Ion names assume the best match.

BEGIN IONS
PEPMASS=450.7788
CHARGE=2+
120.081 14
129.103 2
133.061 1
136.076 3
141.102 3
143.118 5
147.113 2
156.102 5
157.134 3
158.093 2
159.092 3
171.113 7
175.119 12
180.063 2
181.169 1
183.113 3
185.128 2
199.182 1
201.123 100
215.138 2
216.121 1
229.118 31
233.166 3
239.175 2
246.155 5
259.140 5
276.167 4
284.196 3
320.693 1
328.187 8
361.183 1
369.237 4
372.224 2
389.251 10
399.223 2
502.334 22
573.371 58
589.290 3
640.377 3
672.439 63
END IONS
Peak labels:
175.12 y1
276.17 y2
389.25 y3
502.33 y4
573.37 y5
672.44 y6
229.12 b2
328.19 b3
399.22 b4
158.09 y1-NH3
259.14 y2-NH3
372.22 y3-NH3
201.12 a2
143.12 int(VA-CO)
157.13 int(AL-CO)
171.11 int(VA)
185.13 int(AL)
215.14 int(LT)
284.20 int(IVA)
Candidate peptides:
  DIVALLTR: 99%
Modified residues: none | Precursor mass error: -1.1 ppm | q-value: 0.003 | Source protein: DNA topoisomerase 2 (top2b, Q1LUT2) | Residues: 254-261 | Organism: Danio rerio | Order taken from the database: D1-I2

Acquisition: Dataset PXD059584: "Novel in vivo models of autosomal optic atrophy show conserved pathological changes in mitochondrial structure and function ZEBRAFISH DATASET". The biological material was derived from Danio rerio. Sample conditions: material: larval heads. The peptides come from proteins digested with trypsin. MS used: Q Exactive. Processing: isotope clusters collapsed and converted to charge 1; other peaks left as measured.